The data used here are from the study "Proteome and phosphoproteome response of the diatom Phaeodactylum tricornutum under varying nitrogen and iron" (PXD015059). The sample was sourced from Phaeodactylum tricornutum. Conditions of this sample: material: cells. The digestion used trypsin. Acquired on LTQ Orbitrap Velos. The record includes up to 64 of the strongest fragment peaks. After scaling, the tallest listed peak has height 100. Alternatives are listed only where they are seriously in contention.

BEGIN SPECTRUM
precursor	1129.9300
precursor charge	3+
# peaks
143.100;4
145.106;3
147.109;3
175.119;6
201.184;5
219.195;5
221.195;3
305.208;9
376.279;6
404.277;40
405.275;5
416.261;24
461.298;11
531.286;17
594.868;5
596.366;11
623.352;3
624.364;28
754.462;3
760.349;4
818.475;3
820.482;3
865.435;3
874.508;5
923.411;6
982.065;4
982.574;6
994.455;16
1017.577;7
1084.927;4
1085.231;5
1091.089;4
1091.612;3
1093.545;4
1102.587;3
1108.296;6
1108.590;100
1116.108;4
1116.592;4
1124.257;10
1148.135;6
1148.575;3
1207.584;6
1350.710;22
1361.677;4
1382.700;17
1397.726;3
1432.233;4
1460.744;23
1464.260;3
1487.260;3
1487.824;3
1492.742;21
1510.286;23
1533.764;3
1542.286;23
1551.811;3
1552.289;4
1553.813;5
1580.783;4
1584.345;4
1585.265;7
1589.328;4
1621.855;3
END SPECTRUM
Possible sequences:
  (+304.21)-VGYPVLVRPSYVLSGAAM(+15.99)NVAYNDDQLR | 99%
Mods: an iTRAQ 8-plex tag on the N-terminus and oxidation on M18
Molecular formula: C144[13C]7H239N40[15N]O45S
Mass error: +2.4 ppm
Intensity explained: 74%
Backbone bonds with an ion: 16 of 27
Protein: Carbamoyl phosphate synthase arginine-specific large chain (PHATRDRAFT_24195, B7GEG8)
Organism: Phaeodactylum tricornutum
Residues whose order the peaks leave open: P4-V5, L6-R8, P9-L13, S14-A16, N23-D24, Q26-L27
Peak assignments: {"y(1)": 175.119, "a(1)": 376.279, "b(1)": 404.277, "y(3)": 416.261, "b(2)": 461.298, "y(4)": 531.286, "b(8) 2+": 594.868, "a(3)": 596.366, "b(3)": 624.364, "y(6)": 760.349, "b(5)": 820.482, "b(13) 2+": 874.508, "y(7)": 923.411, "b(16) 2+": 982.065, "b(16) 2+ isotope": 982.574, "y(8)": 994.455, "b(17) 2+": 1017.577, "b(18) 2+": 1091.089, "y(9)": 1093.545, "p-CH4SO 3+": 1108.590, "p-NH3 3+": 1124.257, "b(19) 2+": 1148.135, "y(10)": 1207.584, "y(25)-CH4SO 2+": 1350.710, "y(25) 2+": 1382.700, "y(26)-CH4SO 2+": 1432.233, "y(27)-CH4SO 2+": 1460.744, "y(26) 2+": 1464.260, "y(27) 2+": 1492.742, "b(26)-NH3 2+": 1542.286}